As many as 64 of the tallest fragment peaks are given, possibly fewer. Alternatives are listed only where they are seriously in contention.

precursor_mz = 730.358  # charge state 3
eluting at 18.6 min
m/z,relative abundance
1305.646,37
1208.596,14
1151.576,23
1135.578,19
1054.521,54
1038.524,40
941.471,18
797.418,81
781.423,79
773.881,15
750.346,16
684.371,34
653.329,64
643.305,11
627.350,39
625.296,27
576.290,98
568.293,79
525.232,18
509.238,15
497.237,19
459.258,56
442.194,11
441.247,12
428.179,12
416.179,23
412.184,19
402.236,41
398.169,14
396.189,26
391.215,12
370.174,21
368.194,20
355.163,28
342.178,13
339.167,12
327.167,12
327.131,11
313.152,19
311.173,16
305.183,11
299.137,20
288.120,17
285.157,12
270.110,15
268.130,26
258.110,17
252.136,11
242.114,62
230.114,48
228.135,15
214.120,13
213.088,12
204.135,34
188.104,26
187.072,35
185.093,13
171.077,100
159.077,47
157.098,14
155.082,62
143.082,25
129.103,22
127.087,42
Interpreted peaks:
- internal P[Oxidation]G, 171.08
- y13++, 576.29
- y9, 797.42
- y15++, 653.33
- internal PG, 155.08
- internal GAP[Oxidation], 242.11
- y5, 459.26
- y12, 1054.52
- internal TGA, 230.11
- a2, 159.08
- internal PG-CO, 127.09
- y4, 402.24
- y7, 627.35
- y15, 1305.65
- b2, 187.07
- y2, 204.14
- y8, 684.37
- internal PP[Oxidation]GS, 355.16
- b8-H2O, 625.30
- internal GPP[Oxidation], 268.13
- internal P[Oxidation]GAPG, 396.19
- internal P[Oxidation]G-CO, 143.08
- y13, 1151.58
- b5, 416.18
- y1-H2O, 129.10
- internal GAP[Oxidation]G, 299.14
- b6-H2O, 497.24
- internal AP[Oxidation]GA, 313.15
- y11, 941.47
- internal PP[Oxidation]GSP[Oxidation]G, 525.23
- b3, 288.12
- internal P[Oxidation]GS, 258.11
- y18++, 773.88
- internal GAV, 228.14
- internal PGPP[Oxidation]GS, 509.24
- b3-H2O, 270.11
- b5-H2O, 398.17
- internal VG, 157.10
- y14, 1208.60
- internal AP[Oxidation], 185.09
- internal GAVG, 285.16
- internal P[Oxidation]GAP, 339.17
- internal P[Oxidation]GSP[Oxidation]G, 428.18
- internal AGPT, 327.17
- y5-H2O, 441.25
- b4-H2O, 327.13
- b8, 643.31
- internal PGP, 252.14
- y3, 305.18
Peptide: GETGAVGAP[Oxidation]GAPGPP[Oxidation]GSP[Oxidation]GPAGPTGK (55%) or GETGAVGAP[Oxidation]GAP[Oxidation]GPPGSP[Oxidation]GPAGPTGK (10%)
Positional isomers that this scan does not fully resolve.

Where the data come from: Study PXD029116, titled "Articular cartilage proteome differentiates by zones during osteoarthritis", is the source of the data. The biological source of the sample is Homo sapiens. Sample details: material: articular cartilage; extract: middle zone. Proteolysis was carried out with trypsin. Mass spectrometer: Q Exactive.